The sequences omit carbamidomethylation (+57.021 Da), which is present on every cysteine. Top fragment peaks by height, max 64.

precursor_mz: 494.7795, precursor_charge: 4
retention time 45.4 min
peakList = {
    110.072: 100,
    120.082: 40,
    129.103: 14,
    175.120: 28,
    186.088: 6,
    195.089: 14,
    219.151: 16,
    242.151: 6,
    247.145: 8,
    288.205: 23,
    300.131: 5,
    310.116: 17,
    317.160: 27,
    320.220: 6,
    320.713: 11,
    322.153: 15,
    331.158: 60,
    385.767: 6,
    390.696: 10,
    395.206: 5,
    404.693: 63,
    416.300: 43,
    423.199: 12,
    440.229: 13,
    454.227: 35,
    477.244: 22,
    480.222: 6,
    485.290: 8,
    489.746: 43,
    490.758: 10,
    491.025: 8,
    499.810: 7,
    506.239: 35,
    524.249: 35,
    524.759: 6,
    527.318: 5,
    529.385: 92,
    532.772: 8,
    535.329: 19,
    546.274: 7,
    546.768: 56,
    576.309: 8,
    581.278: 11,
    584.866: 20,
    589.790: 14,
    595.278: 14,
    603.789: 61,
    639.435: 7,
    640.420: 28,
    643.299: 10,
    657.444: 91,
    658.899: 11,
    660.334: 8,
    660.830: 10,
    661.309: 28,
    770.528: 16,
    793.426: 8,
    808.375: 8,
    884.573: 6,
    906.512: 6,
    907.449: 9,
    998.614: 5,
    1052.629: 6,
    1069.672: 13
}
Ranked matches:
- HGDLTHFVANNLQLKIR (high, 99%)
Chemical formula: C88H142N28O24
Calculated mass: 1975.0752 Da
Precursor mass error: +6.9 ppm
Explained intensity: 83%
Source protein: BLOC-1-related complex subunit 6 (BORCS6, Q96GS4)
Location: 210-226
Species: Homo sapiens
Observed mass: 1975.089 Da
Residues whose order the peaks leave open: H1-G2
Fragment assignments:
110.072: immonium H
120.082: immonium F
175.120: y1
186.088: int. AN
195.089: b2
219.151: int. FV-CO
242.151: int. LQ
247.145: int. FV
288.205: y2
300.131: int. ANN
310.116: b3
320.713: y5-NH3^2
322.153: b6-H2O^2
331.158: b6^2
385.767: y6^2
395.206: a4
404.693: b7^2
416.300: y3
423.199: b4
454.227: b8^2
489.746: b9^2
499.810: y8^2
506.239: b5-H2O
524.249: b5
529.385: y4
535.329: y9^2
546.768: b10^2
584.866: y10^2
595.278: b11-NH3^2
603.789: b11^2
640.420: y5-NH3
643.299: b6-H2O
657.444: y5
660.334: b12^2
660.830: b12^2 M+1
661.309: b6
770.528: y6
808.375: b7
884.573: y7
907.449: b8
998.614: y8
1052.629: y9-NH3

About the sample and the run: The sample originates from Homo sapiens. Proteolytic enzyme: trypsin. MS2 fragmentation method: HCD.